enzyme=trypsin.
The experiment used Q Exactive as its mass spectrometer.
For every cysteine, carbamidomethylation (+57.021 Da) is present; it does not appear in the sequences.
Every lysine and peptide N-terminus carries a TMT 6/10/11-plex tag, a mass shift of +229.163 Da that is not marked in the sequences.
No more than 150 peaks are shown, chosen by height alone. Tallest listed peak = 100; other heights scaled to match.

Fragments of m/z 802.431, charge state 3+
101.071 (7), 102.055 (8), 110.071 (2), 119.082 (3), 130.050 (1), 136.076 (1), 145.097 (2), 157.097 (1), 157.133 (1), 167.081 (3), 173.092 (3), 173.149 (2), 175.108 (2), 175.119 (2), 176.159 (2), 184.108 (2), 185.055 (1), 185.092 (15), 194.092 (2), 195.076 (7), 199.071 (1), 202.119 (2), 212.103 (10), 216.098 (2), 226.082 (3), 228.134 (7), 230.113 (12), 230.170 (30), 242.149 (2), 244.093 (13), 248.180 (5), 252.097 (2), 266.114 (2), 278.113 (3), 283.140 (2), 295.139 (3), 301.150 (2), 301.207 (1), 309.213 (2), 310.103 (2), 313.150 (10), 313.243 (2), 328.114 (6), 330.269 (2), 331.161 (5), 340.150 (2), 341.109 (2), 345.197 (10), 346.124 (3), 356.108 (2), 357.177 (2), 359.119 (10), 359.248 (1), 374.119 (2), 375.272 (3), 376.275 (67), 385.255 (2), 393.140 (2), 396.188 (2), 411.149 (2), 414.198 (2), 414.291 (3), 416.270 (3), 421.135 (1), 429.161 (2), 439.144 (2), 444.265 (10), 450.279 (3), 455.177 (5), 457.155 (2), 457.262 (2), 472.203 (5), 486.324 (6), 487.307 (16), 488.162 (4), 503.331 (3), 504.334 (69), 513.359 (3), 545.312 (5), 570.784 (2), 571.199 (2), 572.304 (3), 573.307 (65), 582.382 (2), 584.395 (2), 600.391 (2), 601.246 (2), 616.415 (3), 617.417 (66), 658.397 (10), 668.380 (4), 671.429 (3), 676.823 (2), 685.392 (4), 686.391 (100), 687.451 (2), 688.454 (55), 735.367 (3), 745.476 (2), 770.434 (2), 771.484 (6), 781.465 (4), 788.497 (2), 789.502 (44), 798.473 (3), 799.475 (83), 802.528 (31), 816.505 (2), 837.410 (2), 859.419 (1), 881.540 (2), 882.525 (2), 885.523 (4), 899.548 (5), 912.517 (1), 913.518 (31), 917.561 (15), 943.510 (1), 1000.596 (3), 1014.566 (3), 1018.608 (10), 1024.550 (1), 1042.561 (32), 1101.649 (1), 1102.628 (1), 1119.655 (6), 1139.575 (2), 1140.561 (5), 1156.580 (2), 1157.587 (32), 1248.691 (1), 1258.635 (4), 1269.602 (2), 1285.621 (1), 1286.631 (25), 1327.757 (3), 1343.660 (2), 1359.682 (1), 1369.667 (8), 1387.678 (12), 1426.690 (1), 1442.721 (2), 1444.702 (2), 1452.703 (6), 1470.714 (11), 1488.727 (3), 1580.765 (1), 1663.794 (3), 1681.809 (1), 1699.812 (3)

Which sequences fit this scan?
N[Deamidated]VEILNEDETTQTALQK
ID confidence: very high, 99%

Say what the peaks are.
b4 = 686.391; b5 = 799.475; y2 = 504.334; y1 = 376.275; y3 = 617.417; b3 = 573.307; y4 = 688.454; y5 = 789.502; b7 = 1042.561; b8 = 1157.587; b6 = 913.518; cleaved tag = 230.170; b9 = 1286.631; y2-NH3 = 487.307; y6 = 917.561; internal NE = 244.093; internal TQ = 230.113; b10 = 1387.678; b11-H2O = 1470.714; internal NED = 359.119; internal TTQ-H2O = 313.150; b2 = 444.265; internal TQ-H2O = 212.103; a4 = 658.397; y7 = 1018.608; b1 = 345.197; imm. E = 102.055; b10-H2O = 1369.667; internal LN = 228.134; imm. Q = 101.071; y5-H2O = 771.484; y2-H2O = 486.324; y8 = 1119.655; internal DET-H2O = 328.114; internal LNED = 472.203; b8-NH3 = 1140.561; a3 = 545.312; y6-H2O = 899.548; internal TTQ = 331.161; a9 = 1258.635; internal NEDE = 488.162; b5-H2O = 781.465; a6 = 885.523; b4-H2O = 668.380; b13-H2O = 1699.812; internal TA = 173.092; a7 = 1014.566; internal NE-H2O = 226.082; a2 = 416.270; b11 = 1488.727; internal DET = 346.124; y6-H2O++ = 450.279; y4-NH3 = 671.429; y7-H2O = 1000.596; internal EDE-H2O = 356.108; internal LNE = 357.177; internal NED-H2O = 341.109; internal EDE = 374.119; b8-H2O = 1139.575; internal NE-CO = 216.098; b9-NH3 = 1269.602; internal QTA-H2O = 283.140; internal TQ-CO = 202.119; y3-NH3 = 600.391; internal QTA = 301.150; internal LQ = 242.149; internal TA-CO = 145.097; y3++ = 309.213; y1-NH3 = 359.248; a10 = 1359.682; b7-H2O = 1024.550; y8-H2O = 1101.649; y9 = 1248.691; y8-NH3 = 1102.628